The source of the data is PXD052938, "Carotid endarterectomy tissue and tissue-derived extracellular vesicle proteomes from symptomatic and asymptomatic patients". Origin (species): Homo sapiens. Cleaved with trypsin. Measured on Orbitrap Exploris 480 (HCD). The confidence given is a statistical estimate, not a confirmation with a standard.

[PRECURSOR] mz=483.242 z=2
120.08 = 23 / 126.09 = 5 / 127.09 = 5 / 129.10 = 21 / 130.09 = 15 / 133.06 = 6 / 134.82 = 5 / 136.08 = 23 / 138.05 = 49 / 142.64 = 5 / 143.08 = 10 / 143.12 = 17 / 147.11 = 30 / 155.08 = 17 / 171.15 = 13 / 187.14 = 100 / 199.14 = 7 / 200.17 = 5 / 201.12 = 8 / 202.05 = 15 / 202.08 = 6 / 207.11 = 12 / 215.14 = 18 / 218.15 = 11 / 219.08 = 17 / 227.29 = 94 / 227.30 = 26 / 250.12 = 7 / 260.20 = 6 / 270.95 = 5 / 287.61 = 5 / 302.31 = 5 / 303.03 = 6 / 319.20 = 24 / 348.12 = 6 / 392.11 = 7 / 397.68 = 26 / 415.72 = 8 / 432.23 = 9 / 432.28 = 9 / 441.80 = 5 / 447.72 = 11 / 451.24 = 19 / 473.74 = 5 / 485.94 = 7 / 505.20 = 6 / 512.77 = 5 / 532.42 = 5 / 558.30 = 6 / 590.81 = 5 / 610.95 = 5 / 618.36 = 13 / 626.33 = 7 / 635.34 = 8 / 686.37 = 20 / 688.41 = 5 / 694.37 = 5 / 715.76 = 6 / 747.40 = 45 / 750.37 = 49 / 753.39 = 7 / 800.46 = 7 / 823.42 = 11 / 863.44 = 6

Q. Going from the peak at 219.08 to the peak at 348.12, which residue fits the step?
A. The gap comes to 129.04. The residue that fits is glutamate (E), residue mass 129.04.

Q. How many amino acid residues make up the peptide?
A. The peptide has 8 residues.

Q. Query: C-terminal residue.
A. Lysine (K).

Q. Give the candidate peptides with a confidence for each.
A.
- AM(+15.99)EWITAK	99%

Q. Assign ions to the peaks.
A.
mz,ion
147.11,y1
218.15,y2
319.20,y3
432.28,y4
618.36,y5
747.40,y6
447.72,y7^2+
219.08,b2
348.12,b3
129.10,y1-18
130.09,y1-17
201.12,y2-17
415.72,y7-64^2+
155.08,b2-64
451.24,precursor-64^2+

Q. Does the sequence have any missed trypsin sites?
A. Missed sites: 0.

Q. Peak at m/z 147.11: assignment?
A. The ion at m/z 147.11 is y1, corresponding to the last residue (K), charge 1+.